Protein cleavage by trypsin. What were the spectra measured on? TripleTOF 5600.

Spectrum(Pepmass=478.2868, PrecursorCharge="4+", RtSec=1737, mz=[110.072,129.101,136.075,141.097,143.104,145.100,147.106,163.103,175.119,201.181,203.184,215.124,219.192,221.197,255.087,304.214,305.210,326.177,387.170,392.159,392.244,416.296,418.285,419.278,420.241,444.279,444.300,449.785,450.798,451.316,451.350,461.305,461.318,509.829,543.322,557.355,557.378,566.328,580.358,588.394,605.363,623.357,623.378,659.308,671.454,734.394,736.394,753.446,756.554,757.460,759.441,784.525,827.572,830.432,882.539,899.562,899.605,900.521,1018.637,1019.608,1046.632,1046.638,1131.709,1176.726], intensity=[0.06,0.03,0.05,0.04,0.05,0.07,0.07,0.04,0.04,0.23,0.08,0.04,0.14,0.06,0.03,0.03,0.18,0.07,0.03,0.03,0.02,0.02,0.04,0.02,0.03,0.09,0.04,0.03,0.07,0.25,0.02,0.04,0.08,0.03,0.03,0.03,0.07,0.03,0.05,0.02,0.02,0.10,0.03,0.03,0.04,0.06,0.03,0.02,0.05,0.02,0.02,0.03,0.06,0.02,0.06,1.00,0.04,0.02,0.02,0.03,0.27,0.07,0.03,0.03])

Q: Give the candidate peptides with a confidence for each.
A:
#1 (itraq8)-RIPLDFLQGDK(itraq8) [high]

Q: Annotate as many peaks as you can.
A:
intact tag 305.210
y1 451.316
b1 461.318
b2-NH3 557.378
b7^2 580.358
y3-H2O 605.363
y3 623.357
b3 671.454
y4-NH3 734.394
b4 784.525
b5-NH3 882.539
b5 899.562
a6 1018.637
b6 1046.632

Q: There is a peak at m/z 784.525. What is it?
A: That peak, m/z 784.525, is b4: the first 4 residues (RIPL), charge 1+.

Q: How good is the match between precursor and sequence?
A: The deviation from the calculated m/z of 478.2884 is -3.4 ppm.